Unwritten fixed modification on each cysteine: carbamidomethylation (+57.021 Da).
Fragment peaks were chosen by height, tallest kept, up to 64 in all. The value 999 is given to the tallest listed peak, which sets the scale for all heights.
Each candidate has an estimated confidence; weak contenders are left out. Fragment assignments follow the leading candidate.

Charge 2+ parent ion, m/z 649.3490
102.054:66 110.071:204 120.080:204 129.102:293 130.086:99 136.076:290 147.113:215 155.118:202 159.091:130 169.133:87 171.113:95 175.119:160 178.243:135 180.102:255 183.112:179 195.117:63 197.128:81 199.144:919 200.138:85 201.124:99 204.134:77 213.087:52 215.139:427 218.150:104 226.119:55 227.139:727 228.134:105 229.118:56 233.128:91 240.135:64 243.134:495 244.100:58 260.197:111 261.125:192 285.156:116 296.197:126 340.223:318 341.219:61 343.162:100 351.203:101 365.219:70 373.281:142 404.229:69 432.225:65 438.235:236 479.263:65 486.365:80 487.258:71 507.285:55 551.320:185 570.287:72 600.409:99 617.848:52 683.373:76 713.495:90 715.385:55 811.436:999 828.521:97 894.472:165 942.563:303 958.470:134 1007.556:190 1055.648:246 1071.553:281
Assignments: 120.080: immonium F, 129.102: y1-H2O, 130.086: y1-NH3, 136.076: immonium Y, 147.113: y1, 183.112: IS-H2O internal, 199.144: a2, 201.124: IS internal, 204.134: y2, 227.139: b2, 261.125: LM[Oxidation] internal, 340.223: b3, 351.203: y3, 438.235: y4, 487.258: b4, 551.320: y5, 683.373: b6-CH4SO, 811.436: y7, 894.472: y8-CH4SO, 958.470: y8, 1007.556: y9-CH4SO, 1071.553: y9
Suggested sequence: [Delta:H(2)C(2)]-TVLM[Oxidation]PYISFGK
Assignment confidence: 0.75
Next best: none close

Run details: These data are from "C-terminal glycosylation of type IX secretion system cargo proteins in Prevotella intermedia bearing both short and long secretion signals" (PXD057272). Species: Prevotella intermedia ATCC 25611 = DSM 20706. Sample details: strain: ATCC 25611; medium: brain-heart infusion and tryptic soy broth with hemin, vitamin K and cysteine; time: 24 h growth. The protein sample was treated with trypsin for digestion. Instrument: Orbitrap Fusion Lumos.